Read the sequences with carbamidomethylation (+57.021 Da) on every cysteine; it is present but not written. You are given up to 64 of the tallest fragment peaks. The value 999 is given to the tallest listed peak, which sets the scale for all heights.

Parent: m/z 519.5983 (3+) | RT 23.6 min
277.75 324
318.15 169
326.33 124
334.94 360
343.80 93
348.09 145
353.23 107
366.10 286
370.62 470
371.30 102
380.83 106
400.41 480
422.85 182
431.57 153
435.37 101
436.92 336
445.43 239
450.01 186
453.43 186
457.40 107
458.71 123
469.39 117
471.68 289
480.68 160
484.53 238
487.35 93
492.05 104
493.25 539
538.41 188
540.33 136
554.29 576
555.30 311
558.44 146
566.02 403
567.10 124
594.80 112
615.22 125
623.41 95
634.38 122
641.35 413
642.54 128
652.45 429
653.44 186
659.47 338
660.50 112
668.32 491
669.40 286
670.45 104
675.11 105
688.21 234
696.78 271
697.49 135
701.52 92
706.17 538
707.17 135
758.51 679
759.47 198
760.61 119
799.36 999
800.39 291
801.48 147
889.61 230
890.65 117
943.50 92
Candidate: KLQSTTVMNPYM(ox)K - probable / KLQSTTVM(ox)NPYMK - unlikely
Positional isomers that this scan does not fully resolve.
Precursor error: -0.5 ppm; Share of listed intensity explained: 44%; Backbone bonds with an ion: 6 of 12; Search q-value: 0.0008; Measured neutral mass: 1555.773 Da; Residues the ladder does not order: K1-T5, P10-M12
Interpreted peaks (first sequence): y_6 = 799.36; b_7 = 758.51; y_4 = 554.29; b_12^2+ = 706.17; y_5 = 668.32; y_6^2+ = 400.41; y_5^2+ = 334.94; b_6 = 659.47; y_4^2+ = 277.75; y_6 iso1 = 800.39; b_8^2+ = 445.43; b_8 = 889.61; b_7 iso1 = 759.47; y_7^2+ = 450.01; b_5 = 558.44; b_5-18 = 540.33; b_8 iso1 = 890.65; b_6 iso1 = 660.50; b_3-17 = 353.23; b_4 or y_3 = 457.40

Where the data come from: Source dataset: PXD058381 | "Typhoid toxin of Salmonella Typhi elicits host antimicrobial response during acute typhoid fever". This sample is of Homo sapiens origin. Protease: trypsin. The measurements used LTQ Orbitrap Elite as the mass spectrometer and CID for fragmentation. Fragments were measured at unit resolution, so match them within 0.5 m/z.